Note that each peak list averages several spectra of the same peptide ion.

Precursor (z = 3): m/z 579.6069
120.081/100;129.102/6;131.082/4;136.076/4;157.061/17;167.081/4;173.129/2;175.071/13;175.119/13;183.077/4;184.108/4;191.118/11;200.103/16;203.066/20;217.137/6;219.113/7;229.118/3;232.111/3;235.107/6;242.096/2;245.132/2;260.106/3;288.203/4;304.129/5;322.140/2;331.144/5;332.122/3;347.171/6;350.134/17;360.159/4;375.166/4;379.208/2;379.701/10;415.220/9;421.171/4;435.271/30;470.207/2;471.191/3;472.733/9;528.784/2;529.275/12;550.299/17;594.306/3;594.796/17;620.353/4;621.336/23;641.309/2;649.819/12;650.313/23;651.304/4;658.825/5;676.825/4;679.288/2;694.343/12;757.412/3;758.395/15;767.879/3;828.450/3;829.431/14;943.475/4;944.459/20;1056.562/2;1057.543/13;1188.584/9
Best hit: SDFAQMLDAHAN(+0.98)FLR
Posterior probability: 0.99
Alternatives: none in contention
Taxon: Escherichia coli | Order not fixed by the main ion series: S1-D2
Peaks accounted for:
120.08	imm. F
175.07	a2
175.12	y1
191.12	internal FA-CO
200.10	internal AQ
203.07	b2
217.14	internal ML-CO
219.11	internal FA
229.12	internal LD
232.11	internal QM-CO
245.13	internal ML
260.11	internal QM
288.20	y2
322.14	a3
331.14	internal AQM
332.12	b3-H2O
347.17	internal FAQ
350.13	b3
360.16	internal MLD
379.70	y6^2
415.22	y7^2
421.17	b4
435.27	y3
471.19	internal HAN(+0.98)F
472.73	y8^2
529.28	y9^2
550.30	y4
594.80	y10^2
621.34	y5
649.82	y11-H2O^2
650.31	y11-NH3^2
658.83	y11^2
694.34	y12^2
758.40	y6
767.88	y13^2
829.43	y7
944.46	y8
1057.54	y9
1188.58	y10

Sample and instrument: In terms of species, the sample is from Escherichia coli. Fragmentation was carried out by HCD.